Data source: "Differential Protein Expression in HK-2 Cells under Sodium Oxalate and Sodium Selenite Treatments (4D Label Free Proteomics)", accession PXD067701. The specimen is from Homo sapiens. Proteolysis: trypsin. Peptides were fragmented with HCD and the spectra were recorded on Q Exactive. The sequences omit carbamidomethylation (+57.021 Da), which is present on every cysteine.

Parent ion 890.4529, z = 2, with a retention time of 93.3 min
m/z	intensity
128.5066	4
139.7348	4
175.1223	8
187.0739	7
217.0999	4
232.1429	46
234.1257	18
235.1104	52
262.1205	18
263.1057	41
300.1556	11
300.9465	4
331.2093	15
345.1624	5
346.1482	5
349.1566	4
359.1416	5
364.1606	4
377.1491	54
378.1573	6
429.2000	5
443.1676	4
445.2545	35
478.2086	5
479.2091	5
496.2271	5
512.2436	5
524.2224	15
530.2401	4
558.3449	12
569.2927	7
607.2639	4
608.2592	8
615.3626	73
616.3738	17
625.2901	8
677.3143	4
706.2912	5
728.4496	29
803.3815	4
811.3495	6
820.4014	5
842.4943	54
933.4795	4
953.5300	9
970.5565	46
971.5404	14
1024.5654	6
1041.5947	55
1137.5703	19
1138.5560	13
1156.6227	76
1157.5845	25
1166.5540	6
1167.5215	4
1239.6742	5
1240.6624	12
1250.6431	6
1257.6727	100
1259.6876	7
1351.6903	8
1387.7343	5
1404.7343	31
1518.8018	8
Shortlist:
1) DALETLGFLNHYQMK (45%)
Annotated peaks:
128.5066	4	none
139.7348	4	none
175.1223	8	none
187.0739	7	b2
217.0999	4	none
232.1429	46	none
234.1257	18	none
235.1104	52	none
262.1205	18	none
263.1057	41	none
300.1556	11	b3
300.9465	4	none
331.2093	15	none
345.1624	5	none
346.1482	5	none
349.1566	4	none
359.1416	5	none
364.1606	4	none
377.1491	54	none
378.1573	6	none
429.2000	5	b4
443.1676	4	none
445.2545	35	none
478.2086	5	none
479.2091	5	none
496.2271	5	none
512.2436	5	b5-H2O
524.2224	15	none
530.2401	4	b5
558.3449	12	none
569.2927	7	y9^2+
607.2639	4	none
608.2592	8	none
615.3626	73	none
616.3738	17	none
625.2901	8	none
677.3143	4	none
706.2912	5	none
728.4496	29	none
803.3815	4	none
811.3495	6	none
820.4014	5	none
842.4943	54	none
933.4795	4	y7
953.5300	9	none
970.5565	46	none
971.5404	14	none
1024.5654	6	none
1041.5947	55	none
1137.5703	19	y9
1138.5560	13	none
1156.6227	76	none
1157.5845	25	none
1166.5540	6	none
1167.5215	4	none
1239.6742	5	none
1240.6624	12	none
1250.6431	6	y10
1257.6727	100	none
1259.6876	7	none
1351.6903	8	y11
1387.7343	5	none
1404.7343	31	none
1518.8018	8	none